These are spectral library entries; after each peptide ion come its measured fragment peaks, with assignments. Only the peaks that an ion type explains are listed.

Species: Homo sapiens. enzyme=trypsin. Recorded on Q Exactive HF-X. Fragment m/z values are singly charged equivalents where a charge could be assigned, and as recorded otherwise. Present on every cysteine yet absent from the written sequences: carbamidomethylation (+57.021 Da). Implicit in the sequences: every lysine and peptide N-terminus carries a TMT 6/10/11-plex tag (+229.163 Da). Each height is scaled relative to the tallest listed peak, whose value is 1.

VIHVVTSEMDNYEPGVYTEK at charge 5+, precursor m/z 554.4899
102.055   0.12 imm(E)
104.053   0.09 imm(M)
110.072   0.14 imm(H)
136.076   1.00 imm(Y)
155.082   0.39 int. PG
217.083   0.04 int. SE
230.078   0.04 int. DN
230.171   0.21 cleaved tag
237.124   0.03 int. YT-CO
244.158   0.04 y2-H2O++
254.151   0.19 int. PGV
265.119   0.05 int. YT
293.114   0.03 int. YE
329.240   0.09 b1
330.110   0.03 int. SEM-H2O
348.121   0.05 int. SEM
376.277   0.54 y1
442.324   0.20 b2
483.304   0.03 b7++
487.309   0.06 y2-H2O
505.320   0.39 y2
551.389   0.07 a3
579.384   0.81 b3
606.368   0.36 y3
650.457   0.06 a4
678.452   0.56 b4
749.525   0.05 a5
751.423   0.16 y4-H2O
769.433   0.16 y4
777.521   0.38 b5
860.558   0.21 b6-H2O
878.569   0.20 b6
947.591   0.12 b7-H2O
1004.565   0.08 y7-H2O
1022.577   0.06 y7
1066.649   0.06 a8
1076.634   0.28 b8-H2O
1094.645   0.26 b8
1340.712   0.27 b10
1437.739   0.06 b11-NH3
Certainty: 99%

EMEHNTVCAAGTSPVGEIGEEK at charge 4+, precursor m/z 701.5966
102.055   0.13 imm(E)
110.071   0.27 imm(H)
230.171   1.00 cleaved tag
359.214   0.08 b1
376.277   0.38 y1
505.320   0.22 y2
619.297   0.17 b3
634.363   0.09 y3
691.385   0.46 y4
728.363   0.06 a4
756.356   0.25 b4
870.400   0.38 b5
927.418   0.06 b16-NH3++
953.437   0.33 b6-H2O
971.448   0.46 b6
1042.522   0.07 a7
1052.505   0.20 b7-H2O
1070.517   0.23 b7
1202.553   0.10 a8
1230.547   0.27 b8
1301.585   0.20 b9
1372.623   0.12 b10
1429.645   0.06 b11
Certainty: 99%